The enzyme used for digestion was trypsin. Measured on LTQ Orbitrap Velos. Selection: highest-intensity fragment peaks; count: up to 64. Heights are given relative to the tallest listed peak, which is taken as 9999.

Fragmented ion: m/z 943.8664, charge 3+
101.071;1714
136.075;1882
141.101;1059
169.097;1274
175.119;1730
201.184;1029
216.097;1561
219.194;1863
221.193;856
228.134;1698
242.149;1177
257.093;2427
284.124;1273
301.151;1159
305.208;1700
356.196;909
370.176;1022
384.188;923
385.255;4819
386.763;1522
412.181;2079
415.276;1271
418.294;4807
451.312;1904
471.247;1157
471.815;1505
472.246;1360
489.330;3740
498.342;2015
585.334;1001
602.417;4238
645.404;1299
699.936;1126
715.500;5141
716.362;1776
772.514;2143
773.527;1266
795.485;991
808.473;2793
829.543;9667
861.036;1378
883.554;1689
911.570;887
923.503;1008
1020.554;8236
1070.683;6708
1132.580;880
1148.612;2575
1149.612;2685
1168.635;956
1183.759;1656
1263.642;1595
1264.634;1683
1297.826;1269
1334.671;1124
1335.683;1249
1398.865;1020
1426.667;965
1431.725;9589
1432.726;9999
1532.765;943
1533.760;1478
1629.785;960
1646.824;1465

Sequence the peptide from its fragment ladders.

For the precursor at m/z 943.8664 in charge state 3+, the neutral mass is 2828.577 Da.

y ions in order from the C-terminus, measured from water plus a proton (19.018):
y1 175.119: +156.101 = R
y3 385.255: +210.136 = possibly L/I + P
y4 498.342: +113.087 = L/I
y5 645.404: +147.062 = F
y6 808.473: +163.069 = Y
y7 923.503: +115.030 = D
y8 1020.554: +97.051 = P
y9 1148.612: +128.058 = Q
y10 1263.642: +115.030 = D
y11 1334.671: +71.029 = A
y12 1431.725: +97.054 = P
y13 1532.765: +101.040 = T
y14 1646.824: +114.059 = N
Gap from the last y ion to MH+: 1182.76 = an unassigned stretch

b series (read from the N-terminus; start 1.007, a proton):
b1 418.294: +417.287 = L/I with the terminal +304.21
b2 489.330: +71.036 = A
b3 602.417: +113.087 = L/I
b4 715.500: +113.083 = L/I
b5 772.514: +57.014 = G
b6 829.543: +57.029 = G
b8 1070.683: +241.140 = possibly L/I + Q
b9 1183.759: +113.076 = L/I
b11 1398.865: +215.106 = possibly N + T, or Q + S

From these steps alone: [+304.2054]-LALLGG(241.140 Da)LNTPADQPDYFL(210.136 Da)R. L stands for leucine or isoleucine, which have the same mass.

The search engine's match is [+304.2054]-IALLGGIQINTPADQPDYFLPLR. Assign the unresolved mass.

241.140 Da is IQ, whose residues add up to 241.143.
210.136 Da is PL, whose residues add up to 210.137.
The peptide's calculated mass is 2828.574 Da.

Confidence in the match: 99%
Fragment matches:
y1	175.12
y3	385.26
y4	498.34
y5	645.40
y6	808.47
y7	923.50
y8	1020.55
y9	1148.61
y10	1263.64
y11	1334.67
y12	1431.73
y12 2+	716.36
y13	1532.77
y14	1646.82
b1	418.29
b2	489.33
b3	602.42
b4	715.50
b5	772.51
b6	829.54
b8	1070.68
b9	1183.76
b10	1297.83
b11	1398.87
y14-NH3	1629.79
PA-CO internal	141.10
PA internal	169.10
NT internal	216.10
IN internal	228.13
IQ internal	242.15
PAD internal	284.12
NTPA internal	384.19
PADQ internal	412.18
immonium Q	101.07
immonium Y	136.08
y9 M+1	1149.61
y11 M+1	1335.68
y12 M+1	1432.73
y13 M+1	1533.76